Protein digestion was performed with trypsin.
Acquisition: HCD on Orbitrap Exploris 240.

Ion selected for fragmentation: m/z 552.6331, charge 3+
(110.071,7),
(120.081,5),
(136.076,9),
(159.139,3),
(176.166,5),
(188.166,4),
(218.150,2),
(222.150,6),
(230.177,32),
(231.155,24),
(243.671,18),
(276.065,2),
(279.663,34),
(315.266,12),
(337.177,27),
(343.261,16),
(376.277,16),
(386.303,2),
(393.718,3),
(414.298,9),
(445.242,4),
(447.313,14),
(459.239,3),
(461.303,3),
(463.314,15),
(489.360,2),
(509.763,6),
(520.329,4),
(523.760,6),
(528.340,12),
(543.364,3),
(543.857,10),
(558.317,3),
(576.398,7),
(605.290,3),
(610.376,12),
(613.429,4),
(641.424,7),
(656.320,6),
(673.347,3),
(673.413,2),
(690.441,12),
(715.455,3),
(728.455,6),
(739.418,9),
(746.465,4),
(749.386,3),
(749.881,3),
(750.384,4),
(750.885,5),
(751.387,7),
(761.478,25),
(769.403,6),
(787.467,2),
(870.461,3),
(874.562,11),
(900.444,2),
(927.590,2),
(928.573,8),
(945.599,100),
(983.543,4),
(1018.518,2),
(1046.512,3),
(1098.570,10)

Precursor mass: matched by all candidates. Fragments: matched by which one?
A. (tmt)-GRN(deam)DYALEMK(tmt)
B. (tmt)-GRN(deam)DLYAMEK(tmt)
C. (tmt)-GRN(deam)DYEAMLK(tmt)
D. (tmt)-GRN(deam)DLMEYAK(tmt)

D, i.e. (tmt)-GRN(deam)DLMEYAK(tmt).

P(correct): 0.99
Matched peaks: immonium Y 136.076; b2(2+) 222.150; b3(2+) 279.663; b4(2+) 337.177; y1 376.277; b5(2+) 393.718; y2 447.313; b6(2+) 459.239; b7(2+) 523.760; b3 558.317; b8(2+) 605.290; y3 610.376; b4-NH3 656.320; b4 673.347; y4 739.418; b5-NH3 769.403; y5 870.461; b6-NH3 900.444; y6 983.543; a7 1018.518; b7 1046.512; y7 1098.570